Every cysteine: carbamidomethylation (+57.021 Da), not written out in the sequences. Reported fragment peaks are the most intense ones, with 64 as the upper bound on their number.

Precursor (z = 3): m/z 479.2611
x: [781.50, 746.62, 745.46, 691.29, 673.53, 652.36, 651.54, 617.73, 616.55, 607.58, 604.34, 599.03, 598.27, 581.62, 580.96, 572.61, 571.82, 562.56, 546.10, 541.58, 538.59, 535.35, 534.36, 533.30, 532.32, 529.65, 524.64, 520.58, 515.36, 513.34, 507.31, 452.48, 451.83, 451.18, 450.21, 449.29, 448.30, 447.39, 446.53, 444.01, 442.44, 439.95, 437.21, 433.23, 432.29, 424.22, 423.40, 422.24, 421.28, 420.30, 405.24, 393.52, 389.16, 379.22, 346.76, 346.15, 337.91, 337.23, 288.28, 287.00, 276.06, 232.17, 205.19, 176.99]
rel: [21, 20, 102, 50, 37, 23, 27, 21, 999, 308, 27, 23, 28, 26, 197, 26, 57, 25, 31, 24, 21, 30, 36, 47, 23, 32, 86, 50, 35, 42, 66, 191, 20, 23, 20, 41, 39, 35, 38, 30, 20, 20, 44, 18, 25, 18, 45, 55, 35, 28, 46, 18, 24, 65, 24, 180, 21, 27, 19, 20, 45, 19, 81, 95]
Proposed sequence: GFALKVEPSQFGR
Probability correct: 99%
PTMs: none
Mass error: -0.3 ppm
Cleavages seen: 7 of 12
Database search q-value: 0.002
Protein match: Vitelline membrane outer layer protein 1 (VMO1, P41366)
Location: 53-65
Taxon: Gallus gallus
Precursor neutral mass: 1434.761 Da
Specificity: one end was not made by the enzyme
Order not shown by the fragments: G1-F2, K5-E7, P8-S9, G12-R13
Identified fragments:
- y2, 232.17
- y3, 379.22
- y4, 507.31
- y6, 691.29
- y6++, 346.15
- y9++, 524.64
- y10++, 580.96
- b2, 205.19
- b4, 389.16
- b7, 745.46
- y11-H2O++, 607.58
- a2, 176.99
- y11++ or b6, 616.55
- b7 isotope, 746.62

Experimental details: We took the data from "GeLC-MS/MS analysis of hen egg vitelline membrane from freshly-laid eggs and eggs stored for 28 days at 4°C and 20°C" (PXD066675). Sample from Gallus gallus. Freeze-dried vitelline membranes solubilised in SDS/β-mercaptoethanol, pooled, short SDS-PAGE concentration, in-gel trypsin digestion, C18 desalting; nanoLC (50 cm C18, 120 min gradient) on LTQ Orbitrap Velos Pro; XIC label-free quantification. Conditions of this sample: strain: Lohmann Tradition laying hens; material: egg vitelline membrane; time: 28 days storage; treatment: storage at 4 °C. Protein digestion was performed with trypsin. The experiment used LTQ Orbitrap Velos as its mass spectrometer. Fragment tolerance: 0.5 m/z.